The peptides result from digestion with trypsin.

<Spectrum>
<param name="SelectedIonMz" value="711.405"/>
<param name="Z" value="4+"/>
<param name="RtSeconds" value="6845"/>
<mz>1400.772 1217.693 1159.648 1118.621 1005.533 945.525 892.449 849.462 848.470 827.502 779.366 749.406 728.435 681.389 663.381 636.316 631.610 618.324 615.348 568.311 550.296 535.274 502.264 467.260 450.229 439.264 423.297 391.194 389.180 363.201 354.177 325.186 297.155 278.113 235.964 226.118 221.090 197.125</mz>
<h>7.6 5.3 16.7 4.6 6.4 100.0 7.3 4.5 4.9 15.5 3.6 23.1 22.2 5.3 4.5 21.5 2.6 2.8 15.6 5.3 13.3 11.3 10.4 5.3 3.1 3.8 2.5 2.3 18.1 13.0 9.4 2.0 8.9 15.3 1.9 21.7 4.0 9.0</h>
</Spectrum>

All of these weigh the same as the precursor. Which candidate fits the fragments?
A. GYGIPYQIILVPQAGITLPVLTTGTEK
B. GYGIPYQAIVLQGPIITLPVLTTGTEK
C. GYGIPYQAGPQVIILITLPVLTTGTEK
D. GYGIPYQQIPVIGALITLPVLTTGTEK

Answer: A
Series b and y, matched ions: 15 for A, 10 for B, 10 for C and 10 for D.

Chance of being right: 0.99
Fragment ions: y9 945.525 | y7 749.406 | internal-PYQIIL 728.435 | internal-PQ 226.118 | y6 636.316 | internal-PYQ 389.180 | y11 1159.648 | internal-PYQII 615.348 | b3 278.113 | a4 363.201 | y5 535.274 | internal-IPYQ 502.264 | internal-PQAG 354.177 | internal-PQA 297.155 | y14 1400.772 | b8 892.449 | b9 1005.533 | b11 1217.693 | internal-PQAGI 467.260 | y8 848.470 | b10 1118.621 | b2 221.090 | b7 779.366 | internal-ILVP 423.297 | b4 391.194 | internal-VPQ 325.186